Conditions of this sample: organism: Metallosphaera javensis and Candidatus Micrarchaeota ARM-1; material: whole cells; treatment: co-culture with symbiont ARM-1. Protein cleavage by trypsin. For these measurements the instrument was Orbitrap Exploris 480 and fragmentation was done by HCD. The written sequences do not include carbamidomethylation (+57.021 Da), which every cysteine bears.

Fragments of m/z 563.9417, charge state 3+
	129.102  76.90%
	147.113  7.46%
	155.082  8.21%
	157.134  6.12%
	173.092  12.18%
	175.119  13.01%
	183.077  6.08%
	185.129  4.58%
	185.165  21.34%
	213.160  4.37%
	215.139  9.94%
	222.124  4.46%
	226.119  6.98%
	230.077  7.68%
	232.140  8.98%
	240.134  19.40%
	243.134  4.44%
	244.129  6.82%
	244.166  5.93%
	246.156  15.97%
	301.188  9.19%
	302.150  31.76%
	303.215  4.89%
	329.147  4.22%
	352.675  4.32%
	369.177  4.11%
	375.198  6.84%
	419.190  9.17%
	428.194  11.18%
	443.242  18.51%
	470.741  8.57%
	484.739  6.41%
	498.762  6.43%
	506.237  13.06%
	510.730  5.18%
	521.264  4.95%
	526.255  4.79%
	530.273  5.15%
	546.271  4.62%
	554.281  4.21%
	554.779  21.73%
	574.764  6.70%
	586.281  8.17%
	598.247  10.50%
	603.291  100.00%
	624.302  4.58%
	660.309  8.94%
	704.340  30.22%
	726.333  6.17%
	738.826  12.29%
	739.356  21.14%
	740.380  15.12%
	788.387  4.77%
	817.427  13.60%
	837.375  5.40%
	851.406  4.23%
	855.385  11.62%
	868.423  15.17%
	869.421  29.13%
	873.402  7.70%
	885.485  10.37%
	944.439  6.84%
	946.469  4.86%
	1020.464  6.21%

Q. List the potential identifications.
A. EADKGDKEITPMEAR 0.99

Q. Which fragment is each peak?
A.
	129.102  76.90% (?)
	147.113  7.46% (?)
	155.082  8.21% (?)
	157.134  6.12% (?)
	173.092  12.18% (a2)
	175.119  13.01% (y1)
	183.077  6.08% (b2-H2O)
	185.129  4.58% (?)
	185.165  21.34% (?)
	213.160  4.37% (?)
	215.139  9.94% (internal IT)
	222.124  4.46% (?)
	226.119  6.98% (?)
	230.077  7.68% (?)
	232.140  8.98% (?)
	240.134  19.40% (?)
	243.134  4.44% (internal EI)
	244.129  6.82% (internal DK)
	244.166  5.93% (?)
	246.156  15.97% (y2)
	301.188  9.19% (?)
	302.150  31.76% (y5++)
	303.215  4.89% (?)
	329.147  4.22% (?)
	352.675  4.32% (y6++)
	369.177  4.11% (?)
	375.198  6.84% (y3)
	419.190  9.17% (?)
	428.194  11.18% (b8-H2O++)
	443.242  18.51% (?)
	470.741  8.57% (?)
	484.739  6.41% (b9-H2O++)
	498.762  6.43% (?)
	506.237  13.06% (y4)
	510.730  5.18% (?)
	521.264  4.95% (?)
	526.255  4.79% (?)
	530.273  5.15% (?)
	546.271  4.62% (?)
	554.281  4.21% (?)
	554.779  21.73% (?)
	574.764  6.70% (?)
	586.281  8.17% (?)
	598.247  10.50% (b6-H2O)
	603.291  100.00% (y5)
	624.302  4.58% (?)
	660.309  8.94% (?)
	704.340  30.22% (y6)
	726.333  6.17% (b7-H2O)
	738.826  12.29% (?)
	739.356  21.14% (?)
	740.380  15.12% (?)
	788.387  4.77% (?)
	817.427  13.60% (y7)
	837.375  5.40% (?)
	851.406  4.23% (?)
	855.385  11.62% (b8-H2O)
	868.423  15.17% (?)
	869.421  29.13% (?)
	873.402  7.70% (b8)
	885.485  10.37% (?)
	944.439  6.84% (?)
	946.469  4.86% (y8)
	1020.464  6.21% (?)

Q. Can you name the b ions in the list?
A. b8.

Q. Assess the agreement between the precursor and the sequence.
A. That is an error of -0.4 ppm, since the calculated m/z is 563.9419.

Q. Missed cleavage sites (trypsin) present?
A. No cut occurred after K4 and K7, so the count is 2.